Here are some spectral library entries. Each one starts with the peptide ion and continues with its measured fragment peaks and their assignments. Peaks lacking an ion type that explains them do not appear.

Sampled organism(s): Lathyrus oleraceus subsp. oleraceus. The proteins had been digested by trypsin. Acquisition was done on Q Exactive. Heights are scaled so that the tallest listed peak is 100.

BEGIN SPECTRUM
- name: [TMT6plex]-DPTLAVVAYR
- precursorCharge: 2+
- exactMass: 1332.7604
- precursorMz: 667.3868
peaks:
peak_mz 112.088 abundance 8 annotation imm R-NH3
peak_mz 136.076 abundance 22 annotation imm Y
peak_mz 158.092 abundance 13 annotation y1-NH3
peak_mz 175.119 abundance 93 annotation y1
peak_mz 230.170 abundance 53 annotation whole tag
peak_mz 321.156 abundance 7 annotation y2-NH3
peak_mz 345.197 abundance 43 annotation b1
peak_mz 383.229 abundance 10 annotation int. PTLA
peak_mz 482.298 abundance 8 annotation int. PTLAV
peak_mz 656.385 abundance 10 annotation b4
peak_mz 678.393 abundance 10 annotation y6
peak_mz 727.418 abundance 41 annotation b5
peak_mz 826.484 abundance 23 annotation b6
peak_mz 989.578 abundance 100 annotation y9
peak_mz 1333.764 abundance 86 annotation precursor
END SPECTRUM
Match probability: 0.99

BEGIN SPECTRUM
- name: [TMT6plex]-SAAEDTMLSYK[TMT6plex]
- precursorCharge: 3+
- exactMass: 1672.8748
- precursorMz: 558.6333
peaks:
peak_mz 136.076 abundance 27 annotation imm Y
peak_mz 230.170 abundance 99 annotation whole tag
peak_mz 317.202 abundance 12 annotation b1
peak_mz 358.267 abundance 7 annotation y1-H2O
peak_mz 360.245 abundance 4 annotation a2
peak_mz 376.275 abundance 81 annotation y1
peak_mz 388.239 abundance 12 annotation b2
peak_mz 459.276 abundance 31 annotation b3
peak_mz 539.339 abundance 33 annotation y2
peak_mz 588.318 abundance 30 annotation b4
peak_mz 626.371 abundance 59 annotation y3
peak_mz 703.345 abundance 100 annotation b5
peak_mz 739.451 abundance 11 annotation y4
peak_mz 776.400 abundance 8 annotation a6
peak_mz 786.380 abundance 24 annotation b6-H2O
peak_mz 804.393 abundance 56 annotation b6
peak_mz 917.430 abundance 6 annotation b7-H2O
peak_mz 935.433 abundance 8 annotation b7
END SPECTRUM
Match probability: 0.99